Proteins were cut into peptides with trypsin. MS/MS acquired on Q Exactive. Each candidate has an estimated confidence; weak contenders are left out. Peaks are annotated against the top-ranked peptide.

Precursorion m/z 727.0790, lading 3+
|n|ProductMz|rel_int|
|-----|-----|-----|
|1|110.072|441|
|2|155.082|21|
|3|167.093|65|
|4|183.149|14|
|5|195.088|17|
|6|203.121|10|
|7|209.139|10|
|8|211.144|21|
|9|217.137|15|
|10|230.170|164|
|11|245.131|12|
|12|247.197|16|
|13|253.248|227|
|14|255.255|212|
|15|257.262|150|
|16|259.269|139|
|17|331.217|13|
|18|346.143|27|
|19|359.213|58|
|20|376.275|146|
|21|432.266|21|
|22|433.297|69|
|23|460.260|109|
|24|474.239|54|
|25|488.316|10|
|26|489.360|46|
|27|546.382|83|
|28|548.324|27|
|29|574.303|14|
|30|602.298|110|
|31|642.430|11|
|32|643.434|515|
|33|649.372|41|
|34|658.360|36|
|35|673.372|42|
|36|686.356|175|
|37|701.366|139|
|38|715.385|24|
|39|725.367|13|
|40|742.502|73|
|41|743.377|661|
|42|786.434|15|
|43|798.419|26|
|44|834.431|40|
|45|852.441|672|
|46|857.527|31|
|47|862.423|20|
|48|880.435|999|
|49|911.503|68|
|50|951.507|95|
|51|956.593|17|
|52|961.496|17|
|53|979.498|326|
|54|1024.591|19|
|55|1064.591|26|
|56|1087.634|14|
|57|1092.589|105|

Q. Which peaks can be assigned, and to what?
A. y1 376.275, y2 489.360, y3 546.382, y4 643.434, y5 742.502, y6 857.527, y7 956.593, y8 1087.634, b1 359.213, b2 460.260, b4 686.356, b5 743.377, b6 880.435, b7 979.498, b8 1092.589, b5-H2O 725.367, b6-H2O 862.423, b7-H2O 961.496, a1 331.217, a2 432.266, a4 658.360, a5 715.385, a6 852.441, a7 951.507, a8 1064.591, int. PG 155.082, int. GH-CO 167.093, int. GH 195.088, int. IM-CO 217.137, int. IM 245.131, int. MVD 346.143, Imm-H 110.072, cleaved tag 230.170

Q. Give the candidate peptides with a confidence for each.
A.
#1 (+229.16)-ETPEGHVIMVDVPGLK(+229.16) (prob. 99%)

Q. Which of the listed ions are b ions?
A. b1, b2, b4, b5, b6, b7 and b8.